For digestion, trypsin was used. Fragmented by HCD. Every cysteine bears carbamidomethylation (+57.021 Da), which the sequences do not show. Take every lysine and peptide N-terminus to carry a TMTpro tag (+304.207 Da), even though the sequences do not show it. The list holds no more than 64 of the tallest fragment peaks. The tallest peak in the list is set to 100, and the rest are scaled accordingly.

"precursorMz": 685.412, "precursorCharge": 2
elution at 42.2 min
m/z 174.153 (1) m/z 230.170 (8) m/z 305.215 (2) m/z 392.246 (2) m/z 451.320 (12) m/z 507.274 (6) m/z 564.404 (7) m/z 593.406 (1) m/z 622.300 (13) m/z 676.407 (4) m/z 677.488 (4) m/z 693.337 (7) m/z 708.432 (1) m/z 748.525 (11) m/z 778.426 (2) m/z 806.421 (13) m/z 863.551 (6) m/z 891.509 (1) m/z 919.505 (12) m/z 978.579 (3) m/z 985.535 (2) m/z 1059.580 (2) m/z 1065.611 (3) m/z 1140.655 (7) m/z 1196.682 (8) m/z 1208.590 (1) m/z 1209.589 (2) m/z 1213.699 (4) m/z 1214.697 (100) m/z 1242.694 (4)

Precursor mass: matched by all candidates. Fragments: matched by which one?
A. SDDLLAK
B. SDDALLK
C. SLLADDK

Answer: B
Matched b and y ions by option: 8 for A, 12 for B and 4 for C.

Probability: 99%
Fragment assignments: tag ion = 305.215 | b1 = 392.246 | y1 = 451.320 | b2 = 507.274 | y2 = 564.404 | b3 = 622.300 | precursor-H2O^2 = 676.407 | y3 = 677.488 | b4 = 693.337 | y4 = 748.525 | a5 = 778.426 | b5 = 806.421 | y5 = 863.551 | a6 = 891.509 | b6 = 919.505 | y6 = 978.579